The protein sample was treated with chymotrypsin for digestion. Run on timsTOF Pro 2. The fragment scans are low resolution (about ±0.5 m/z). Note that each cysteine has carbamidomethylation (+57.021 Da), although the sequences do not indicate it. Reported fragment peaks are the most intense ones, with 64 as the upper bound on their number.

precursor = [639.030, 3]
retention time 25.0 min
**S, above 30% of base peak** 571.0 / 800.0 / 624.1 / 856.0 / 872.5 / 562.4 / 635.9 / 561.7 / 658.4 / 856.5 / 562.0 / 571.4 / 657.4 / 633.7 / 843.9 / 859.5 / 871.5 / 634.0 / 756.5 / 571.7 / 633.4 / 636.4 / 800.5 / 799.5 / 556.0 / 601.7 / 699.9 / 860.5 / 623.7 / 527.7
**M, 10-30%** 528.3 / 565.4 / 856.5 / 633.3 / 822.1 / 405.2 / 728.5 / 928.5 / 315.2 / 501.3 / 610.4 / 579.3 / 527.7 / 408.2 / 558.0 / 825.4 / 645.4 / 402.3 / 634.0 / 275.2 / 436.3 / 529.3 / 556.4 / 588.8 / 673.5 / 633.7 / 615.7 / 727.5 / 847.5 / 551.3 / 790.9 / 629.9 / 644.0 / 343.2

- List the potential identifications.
  ATRSIQVDGKTIKAQIW
Estimated confidence: secure

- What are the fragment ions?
  - b8++, 436.3
- b11++, 579.3
- y11++, 629.9
- precursor-H2O+++, 633.4
- b12++, 635.9
- y5+, 645.4
- b6+, 657.4
- b13++, 699.9
- a7+, 728.5
- b7+, 756.5
- b15++, 799.5
- b16++, 856.0
- y7+, 859.5
- y7+ 13C, 860.5
- b8+, 871.5
- y15++, 872.5
- b9+, 928.5

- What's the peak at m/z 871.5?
  The peak at m/z 871.5 belongs to b8+, i.e. the first 8 residues (ATRSIQVD), charge 1+.

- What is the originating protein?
  Ras-related protein Rab-11B (RAB11B, Q15907), residues 49 to 65 (not unique: other genes encoding it, 1).

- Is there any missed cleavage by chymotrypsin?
  There are none.